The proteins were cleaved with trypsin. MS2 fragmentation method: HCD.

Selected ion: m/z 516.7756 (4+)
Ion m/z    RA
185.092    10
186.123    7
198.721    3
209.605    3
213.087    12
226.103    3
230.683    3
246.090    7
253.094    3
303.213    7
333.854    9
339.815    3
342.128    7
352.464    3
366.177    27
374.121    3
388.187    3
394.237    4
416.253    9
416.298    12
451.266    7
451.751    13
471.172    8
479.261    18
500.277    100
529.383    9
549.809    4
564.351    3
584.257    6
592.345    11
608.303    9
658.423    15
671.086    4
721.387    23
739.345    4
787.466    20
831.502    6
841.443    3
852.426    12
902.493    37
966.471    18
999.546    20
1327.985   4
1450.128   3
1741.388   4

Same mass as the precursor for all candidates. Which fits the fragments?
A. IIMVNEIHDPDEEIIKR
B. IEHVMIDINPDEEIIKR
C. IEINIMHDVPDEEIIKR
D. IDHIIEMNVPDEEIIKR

(D)

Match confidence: 0.99
Explained peaks:
  303.213 y2
  416.298 y3
  529.383 y4
  658.423 y5
  787.466 y6
  394.237 y6++
  902.493 y7
  451.751 y7++
  999.546 y8
  500.277 y8++
  333.854 y8+++
  549.809 y9++
  366.177 b3
  479.261 b4
  592.345 b5
  721.387 b6
  852.426 b7
  966.471 b8
  841.443 y14-NH3++
  451.266 a4
  564.351 a5
  185.092 internal PD-CO
  213.087 internal PD
  246.090 internal MN
  253.094 internal DH
  342.128 internal PDE
  374.121 internal DEE
  471.172 internal PDEE
  584.257 internal PDEEI